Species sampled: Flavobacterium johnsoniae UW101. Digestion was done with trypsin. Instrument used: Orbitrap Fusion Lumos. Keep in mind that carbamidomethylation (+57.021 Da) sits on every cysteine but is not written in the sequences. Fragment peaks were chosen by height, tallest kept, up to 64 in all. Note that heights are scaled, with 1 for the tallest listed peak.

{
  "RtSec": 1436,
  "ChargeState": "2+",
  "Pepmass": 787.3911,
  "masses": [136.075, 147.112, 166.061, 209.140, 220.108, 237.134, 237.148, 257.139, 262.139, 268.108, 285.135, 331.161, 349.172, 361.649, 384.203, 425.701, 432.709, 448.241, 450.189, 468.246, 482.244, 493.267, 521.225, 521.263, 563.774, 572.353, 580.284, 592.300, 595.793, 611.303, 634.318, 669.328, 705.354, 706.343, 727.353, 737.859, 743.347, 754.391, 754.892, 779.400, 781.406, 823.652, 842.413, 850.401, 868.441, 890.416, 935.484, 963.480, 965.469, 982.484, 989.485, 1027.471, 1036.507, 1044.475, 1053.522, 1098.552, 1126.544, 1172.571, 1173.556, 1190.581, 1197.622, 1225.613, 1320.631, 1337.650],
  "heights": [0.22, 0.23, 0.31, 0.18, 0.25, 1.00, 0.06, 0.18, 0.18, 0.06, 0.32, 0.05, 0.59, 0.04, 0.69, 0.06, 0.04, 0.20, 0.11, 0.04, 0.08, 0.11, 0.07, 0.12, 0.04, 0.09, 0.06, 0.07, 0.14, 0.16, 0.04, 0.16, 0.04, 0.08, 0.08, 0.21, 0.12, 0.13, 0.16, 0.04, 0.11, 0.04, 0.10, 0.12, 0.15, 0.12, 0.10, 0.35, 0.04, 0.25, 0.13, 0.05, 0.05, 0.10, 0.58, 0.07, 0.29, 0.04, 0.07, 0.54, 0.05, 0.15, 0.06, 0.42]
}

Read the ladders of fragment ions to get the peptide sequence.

With a charge of 2+, the precursor at m/z 787.3911 amounts to 1572.768 Da as a neutral molecule.

y ladder, starting at 19.018 for water plus a proton, read from the C-terminus:
y1 147.112: +128.094 = K
y2 262.139: +115.027 = D
y3 349.172: +87.033 = S
y4 448.241: +99.069 = V
y5 611.303: +163.062 = Y
y7 781.406: +170.103 = a gap that could be A + V, or G + L/I
y8 868.441: +87.035 = S
y9 982.484: +114.043 = N
y10 1053.522: +71.038 = A
y11 1190.581: +137.059 = H
y12 1337.650: +147.069 = F
Remaining mass between the last y ion and MH+: 236.12 = a gap that could be H + V

b-ion ladder, read starting at the N-terminus, from a single proton (1.007):
b2 237.134: +236.127 = a gap that could be H + V
b3 384.203: +147.069 = F
b4 521.263: +137.060 = H
b5 592.300: +71.037 = A
b6 706.343: +114.043 = N
b8 850.401: +144.058 = a gap that could be G + S
b9 963.480: +113.079 = L/I
b10 1126.544: +163.064 = Y
b11 1225.613: +99.069 = V
Step from the final b ion to the whole peptide (MH+ - H2O): 330.15 = a gap (residues unknown)

From b 850.401, y 781.406 and the neutral mass: 57.02 = G

Result: [236.127 Da]FHANSGLYVSDK, incomplete where a mass is shown. Any L could be I.

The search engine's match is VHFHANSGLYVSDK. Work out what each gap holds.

236.127 Da is VH, whose residues add up to 236.127.
Peptide mass: 1572.768 Da (calculated).

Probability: 0.99
Peak identities:
  237.13 b2
  384.20 b3
  349.17 y3
  1053.52 y10
  1190.58 y11
  1337.65 y12
  963.48 b9
  285.14 int(HF)
  1126.54 b10
  982.48 y9
  147.11 y1
  136.08 immonium Y
  737.86 y13 2+
  448.24 y4
  257.14 int(HF-CO)
  209.14 a2
  262.14 y2
  669.33 y12 2+
  611.30 y5
  868.44 y8
  1225.61 b11
  595.79 y11 2+
  521.26 b4
  850.40 b8
  493.27 a4
  781.41 y7
  935.48 a9
  706.34 b6
  482.24 b9 2+
  1098.55 a10
  592.30 b5
  1173.56 y11-NH3
  425.70 b8 2+
  1320.63 y12-NH3
  331.16 y3-H2O
  1197.62 a11
  563.77 b10 2+
  1172.57 y11-H2O